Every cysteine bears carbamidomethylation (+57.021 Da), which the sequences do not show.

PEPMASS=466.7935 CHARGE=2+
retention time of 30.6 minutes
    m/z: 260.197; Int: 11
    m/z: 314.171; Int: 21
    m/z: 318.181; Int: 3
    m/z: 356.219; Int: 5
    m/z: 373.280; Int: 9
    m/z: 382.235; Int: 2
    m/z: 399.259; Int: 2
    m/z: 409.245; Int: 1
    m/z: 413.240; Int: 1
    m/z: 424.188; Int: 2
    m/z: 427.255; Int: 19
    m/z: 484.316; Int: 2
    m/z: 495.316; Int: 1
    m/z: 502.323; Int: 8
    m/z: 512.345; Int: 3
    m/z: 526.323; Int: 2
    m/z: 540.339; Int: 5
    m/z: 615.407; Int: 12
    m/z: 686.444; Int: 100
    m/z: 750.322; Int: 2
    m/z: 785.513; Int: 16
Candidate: FVALELLK
Match confidence: 99%
Molecular formula: C46H77N9O11
Theoretical neutral mass: 931.5743 Da
Precursor neutral mass: 931.572 Da
Stretches of unproven order: L7-K8
Assignments:
260.197: y2
314.171: ALE internal
318.181: b3
356.219: LEL internal
373.280: y3
413.240: VALE internal
427.255: ALEL internal
484.316: y4-H2O
502.323: y4
615.407: y5
686.444: y6
785.513: y7

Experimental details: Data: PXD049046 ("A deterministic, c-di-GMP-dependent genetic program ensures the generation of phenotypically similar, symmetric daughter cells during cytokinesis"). The biological material was derived from Myxococcus xanthus. Experimental condition: material: cells; treatment: biotin 100 µM and cephalexin 35 µg/ml; time: 4 h; medium: 1% CTT liquid medium; extract: streptavidin enrichment of biotinylated proteins, on-bead tryptic digest. Proteolysis: trypsin. Instrument: Orbitrap Exploris 480; fragmentation: HCD.